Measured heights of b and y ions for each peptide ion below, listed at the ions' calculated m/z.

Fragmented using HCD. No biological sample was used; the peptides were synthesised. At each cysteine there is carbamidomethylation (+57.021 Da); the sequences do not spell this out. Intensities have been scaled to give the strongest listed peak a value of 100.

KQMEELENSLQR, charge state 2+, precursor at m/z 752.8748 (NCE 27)
    mz = 175.119 i = 16 ann = y1
    mz = 257.161 i = 14 ann = b2
    mz = 303.178 i = 6 ann = y2
    mz = 388.201 i = 11 ann = b3
    mz = 416.262 i = 6 ann = y3
    mz = 503.294 i = 7 ann = y4
    mz = 517.244 i = 7 ann = b4
    mz = 617.337 i = 23 ann = y5
    mz = 646.286 i = 10 ann = b5
    mz = 688.827 i = 15 ann = y11++
    mz = 746.379 i = 32 ann = y6
    mz = 759.371 i = 12 ann = b6
    mz = 859.463 i = 31 ann = y7
    mz = 888.413 i = 9 ann = b7
    mz = 988.506 i = 33 ann = y8
    mz = 1117.548 i = 39 ann = y9
    mz = 1202.572 i = 5 ann = b10
    mz = 1248.589 i = 100 ann = y10
    mz = 1330.631 i = 7 ann = b11
    mz = 1376.647 i = 36 ann = y11

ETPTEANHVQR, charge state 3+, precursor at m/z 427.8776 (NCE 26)
    mz = 175.119 i = 7 ann = y1
    mz = 231.098 i = 7 ann = b2
    mz = 270.156 i = 4 ann = y4++
    mz = 303.178 i = 4 ann = y2
    mz = 362.696 i = 9 ann = y6++
    mz = 402.246 i = 5 ann = y3
    mz = 427.217 i = 27 ann = y7++
    mz = 477.741 i = 33 ann = y8++
    mz = 526.268 i = 100 ann = y9++
    mz = 539.305 i = 4 ann = y4
    mz = 653.348 i = 4 ann = y5
    mz = 724.385 i = 9 ann = y6
    mz = 853.427 i = 4 ann = y7
    mz = 954.475 i = 4 ann = y8

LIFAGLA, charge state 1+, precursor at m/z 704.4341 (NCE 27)
    mz = 203.139 i = 10 ann = y2
    mz = 227.175 i = 27 ann = b2
    mz = 260.160 i = 10 ann = y3
    mz = 331.198 i = 13 ann = y4
    mz = 374.244 i = 32 ann = b3
    mz = 445.281 i = 34 ann = b4
    mz = 478.266 i = 46 ann = y5
    mz = 502.302 i = 93 ann = b5
    mz = 615.386 i = 100 ann = b6

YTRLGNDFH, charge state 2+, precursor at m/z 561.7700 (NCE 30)
    mz = 156.077 i = 98 ann = y1
    mz = 265.118 i = 2 ann = b2
    mz = 303.145 i = 45 ann = y2
    mz = 410.701 i = 5 ann = b7++
    mz = 418.172 i = 2 ann = y3
    mz = 421.219 i = 5 ann = b3
    mz = 429.714 i = 1 ann = y7++
    mz = 480.238 i = 3 ann = y8++
    mz = 534.303 i = 2 ann = b4
    mz = 589.237 i = 3 ann = y5
    mz = 591.325 i = 1 ann = b5
    mz = 702.321 i = 3 ann = y6
    mz = 705.368 i = 3 ann = b6
    mz = 820.395 i = 100 ann = b7
    mz = 858.422 i = 1 ann = y7
    mz = 967.463 i = 39 ann = b8

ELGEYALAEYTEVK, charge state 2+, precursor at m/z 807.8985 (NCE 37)
    mz = 147.113 i = 44 ann = y1
    mz = 243.134 i = 54 ann = b2
    mz = 246.181 i = 85 ann = y2
    mz = 300.155 i = 56 ann = b3
    mz = 375.224 i = 38 ann = y3
    mz = 429.198 i = 18 ann = b4
    mz = 476.271 i = 92 ann = y4
    mz = 592.261 i = 3 ann = b5
    mz = 639.335 i = 87 ann = y5
    mz = 663.298 i = 8 ann = b6
    mz = 768.377 i = 51 ann = y6
    mz = 839.415 i = 100 ann = y7
    mz = 952.499 i = 64 ann = y8
    mz = 1023.536 i = 59 ann = y9
    mz = 1186.599 i = 28 ann = y10
    mz = 1315.642 i = 3 ann = y11
    mz = 1372.663 i = 15 ann = y12

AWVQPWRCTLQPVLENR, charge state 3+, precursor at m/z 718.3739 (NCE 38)
    mz = 175.119 i = 30 ann = y1
    mz = 258.124 i = 100 ann = b2
    mz = 289.162 i = 35 ann = y2
    mz = 357.192 i = 11 ann = b3
    mz = 364.208 i = 3 ann = y6++
    mz = 418.204 i = 8 ann = y3
    mz = 531.289 i = 24 ann = y4
    mz = 630.357 i = 10 ann = y5
    mz = 693.370 i = 5 ann = y11++
    mz = 727.410 i = 79 ann = y6
    mz = 762.382 i = 2 ann = b12++
    mz = 786.409 i = 10 ann = y12++
    mz = 834.936 i = 48 ann = y13++
    mz = 855.468 i = 11 ann = y7
    mz = 898.965 i = 9 ann = y14++
    mz = 948.499 i = 20 ann = y15++
    mz = 968.552 i = 6 ann = y8
    mz = 1041.539 i = 3 ann = y16++
    mz = 1069.600 i = 4 ann = y9
    mz = 1229.631 i = 10 ann = y10
    mz = 1298.646 i = 3 ann = b10

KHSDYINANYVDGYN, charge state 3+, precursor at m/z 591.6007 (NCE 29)
    mz = 133.061 i = 100 ann = y1
    mz = 266.161 i = 2 ann = b2
    mz = 296.124 i = 6 ann = y2
    mz = 353.193 i = 1 ann = b3
    mz = 372.687 i = 1 ann = b6++
    mz = 429.709 i = 6 ann = b7++
    mz = 465.227 i = 5 ann = b8++
    mz = 468.173 i = 2 ann = y4
    mz = 522.249 i = 22 ann = b9++
    mz = 603.781 i = 26 ann = b10++
    mz = 631.283 i = 8 ann = b5
    mz = 653.315 i = 8 ann = b11++
    mz = 710.828 i = 8 ann = b12++
    mz = 739.339 i = 17 ann = b13++
    mz = 744.367 i = 8 ann = b6
    mz = 820.871 i = 4 ann = b14++
    mz = 858.410 i = 4 ann = b7
    mz = 929.448 i = 5 ann = b8
    mz = 1043.490 i = 11 ann = b9
    mz = 1206.554 i = 5 ann = b10

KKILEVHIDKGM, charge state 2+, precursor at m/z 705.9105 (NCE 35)
    mz = 150.058 i = 19 ann = y1
    mz = 207.080 i = 10 ann = y2
    mz = 257.197 i = 95 ann = b2
    mz = 335.175 i = 86 ann = y3
    mz = 370.281 i = 76 ann = b3
    mz = 424.771 i = 14 ann = b7++
    mz = 450.202 i = 67 ann = y4
    mz = 481.313 i = 10 ann = b8++
    mz = 483.365 i = 24 ann = b4
    mz = 538.827 i = 24 ann = b9++
    mz = 563.286 i = 38 ann = y5
    mz = 602.874 i = 29 ann = b10++
    mz = 612.408 i = 24 ann = b5
    mz = 631.385 i = 14 ann = b11++
    mz = 641.863 i = 19 ann = y11++
    mz = 700.345 i = 100 ann = y6
    mz = 711.476 i = 43 ann = b6
    mz = 799.413 i = 43 ann = y7
    mz = 848.535 i = 33 ann = b7
    mz = 928.456 i = 33 ann = y8
    mz = 961.619 i = 24 ann = b8
    mz = 1041.540 i = 62 ann = y9
    mz = 1076.646 i = 33 ann = b9
    mz = 1154.624 i = 67 ann = y10
    mz = 1282.719 i = 19 ann = y11